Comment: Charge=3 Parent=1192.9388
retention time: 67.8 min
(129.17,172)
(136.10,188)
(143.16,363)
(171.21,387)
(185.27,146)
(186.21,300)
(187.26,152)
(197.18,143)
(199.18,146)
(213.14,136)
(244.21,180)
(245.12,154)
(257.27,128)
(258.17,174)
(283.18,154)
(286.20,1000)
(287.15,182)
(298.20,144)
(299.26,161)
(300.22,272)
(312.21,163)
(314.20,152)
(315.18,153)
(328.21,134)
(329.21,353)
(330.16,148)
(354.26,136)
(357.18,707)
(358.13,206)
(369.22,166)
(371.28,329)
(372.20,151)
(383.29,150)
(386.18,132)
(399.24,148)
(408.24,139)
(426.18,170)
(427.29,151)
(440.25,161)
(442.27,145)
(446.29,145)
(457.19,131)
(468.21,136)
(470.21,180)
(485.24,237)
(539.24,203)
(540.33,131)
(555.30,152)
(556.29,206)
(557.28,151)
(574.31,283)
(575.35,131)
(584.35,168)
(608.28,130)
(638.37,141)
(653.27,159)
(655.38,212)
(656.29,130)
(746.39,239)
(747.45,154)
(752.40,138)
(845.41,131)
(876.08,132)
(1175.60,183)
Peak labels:
129.17 y1-H2O
136.10 imm Y
143.16 a2
171.21 b2
258.17 a3
286.20 b3
329.21 a4
357.18 b4
358.13 b4+i
371.28 y3-H2O
442.27 a5
446.29 y4
470.21 b5
556.29 a6 or y5-H2O
574.31 y5
575.35 y5+i
584.35 b6
638.37 b7-NH3
655.38 b7
746.39 y7
845.41 y8
Match: AVDAINAGQEAVVVLDQTPFYAESGGQVGDKGELK at M+1 (prob. 75%); AVDAINAGQEAVVVLDQTPFYAESGGQ[Deamidated]VGDKGELK (prob. 10%)
A deamidated peptide is hard to tell from a heavier isotope of the unmodified one.
Source protein: Alanine--tRNA ligase (alaS, Q8X3W8); Location: 479-513; Neutral mass: 3575.795 Da (M+1 peak)

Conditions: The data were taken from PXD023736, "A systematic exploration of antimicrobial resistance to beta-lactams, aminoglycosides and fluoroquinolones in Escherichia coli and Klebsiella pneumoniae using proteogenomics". Source species: Escherichia coli. The sample: material: cell pellet; medium: Mueller-Hinton II broth; time: overnight culture. Protease used: trypsin. Instrument: Orbitrap Fusion Lumos (fragmentation by HCD). Expect fragment mass errors of up to 0.5 m/z.